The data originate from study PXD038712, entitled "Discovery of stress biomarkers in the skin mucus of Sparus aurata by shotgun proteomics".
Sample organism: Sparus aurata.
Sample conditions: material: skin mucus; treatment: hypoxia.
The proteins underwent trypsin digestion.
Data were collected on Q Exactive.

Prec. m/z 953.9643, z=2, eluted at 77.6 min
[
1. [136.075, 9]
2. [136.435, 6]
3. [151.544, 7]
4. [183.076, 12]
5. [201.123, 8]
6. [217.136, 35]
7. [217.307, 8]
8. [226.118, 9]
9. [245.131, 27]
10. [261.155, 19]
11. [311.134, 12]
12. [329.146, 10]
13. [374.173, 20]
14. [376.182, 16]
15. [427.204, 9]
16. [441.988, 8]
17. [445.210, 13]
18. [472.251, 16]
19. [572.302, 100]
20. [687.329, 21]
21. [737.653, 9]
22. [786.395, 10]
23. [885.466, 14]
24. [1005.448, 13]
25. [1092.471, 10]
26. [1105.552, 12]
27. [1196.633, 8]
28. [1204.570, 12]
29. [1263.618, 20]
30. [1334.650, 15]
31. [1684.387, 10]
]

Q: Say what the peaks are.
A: 136.075 (Y immonium), 217.136 (a(2)), 245.131 (b(2)), 261.155 (y(2)), 311.134 (EAQ-18 internal), 329.146 (EAQ internal), 374.173 (b(3)), 376.182 (y(3)), 427.204 (b(4)-18), 445.210 (b(4)), 572.302 (y(5)), 687.329 (y(6)), 786.395 (y(7)), 885.466 (y(8)), 1105.552 (y(10)), 1263.618 (y(12)), 1334.650 (y(13))

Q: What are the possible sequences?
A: MLEAQAGTGYVVDPVDNK [near certain]